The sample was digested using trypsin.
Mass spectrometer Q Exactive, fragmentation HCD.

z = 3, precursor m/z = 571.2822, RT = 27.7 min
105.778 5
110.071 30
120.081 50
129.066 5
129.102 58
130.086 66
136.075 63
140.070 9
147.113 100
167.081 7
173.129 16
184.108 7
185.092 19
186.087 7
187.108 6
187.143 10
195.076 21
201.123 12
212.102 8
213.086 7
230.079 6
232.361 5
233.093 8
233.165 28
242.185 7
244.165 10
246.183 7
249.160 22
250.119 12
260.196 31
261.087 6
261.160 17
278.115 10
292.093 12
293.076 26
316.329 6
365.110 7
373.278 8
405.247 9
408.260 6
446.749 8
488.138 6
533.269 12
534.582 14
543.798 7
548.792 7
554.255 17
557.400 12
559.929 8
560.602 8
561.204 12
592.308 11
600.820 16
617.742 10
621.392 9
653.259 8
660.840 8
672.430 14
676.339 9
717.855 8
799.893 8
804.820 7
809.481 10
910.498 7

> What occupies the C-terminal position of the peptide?
K = lysine.

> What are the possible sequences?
{"NPDNANYNHDIALIK": "99%"}

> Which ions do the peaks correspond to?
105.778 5 n/a
110.071 30 imm(H)
120.081 50 n/a
129.066 5 n/a
129.102 58 y_1-H2O
130.086 66 y_1-NH3
136.075 63 imm(Y)
140.070 9 n/a
147.113 100 y_1
167.081 7 n/a
173.129 16 n/a
184.108 7 a_2
185.092 19 PD-CO internal
186.087 7 NA internal
187.108 6 n/a
187.143 10 y_3^2+
195.076 21 b_2-NH3
201.123 12 n/a
212.102 8 b_2
213.086 7 PD internal
230.079 6 n/a
232.361 5 n/a
233.093 8 n/a
233.165 28 n/a
242.185 7 y_2-H2O
244.165 10 n/a
246.183 7 n/a
249.160 22 n/a
250.119 12 NY-CO internal
260.196 31 y_2
261.087 6 n/a
261.160 17 n/a
278.115 10 NY internal
292.093 12 n/a
293.076 26 n/a
316.329 6 n/a
365.110 7 n/a
373.278 8 y_3
405.247 9 y_7^2+
408.260 6 n/a
446.749 8 n/a
488.138 6 n/a
533.269 12 y_14^3+
534.582 14 n/a
543.798 7 y_9^2+
548.792 7 n/a
554.255 17 n/a
557.400 12 y_5
559.929 8 n/a
560.602 8 n/a
561.204 12 n/a
592.308 11 y_10-NH3^2+
600.820 16 y_10^2+
617.742 10 n/a
621.392 9 n/a
653.259 8 n/a
660.840 8 n/a
672.430 14 y_6
676.339 9 n/a
717.855 8 n/a
799.893 8 n/a
804.820 7 n/a
809.481 10 y_7
910.498 7 n/a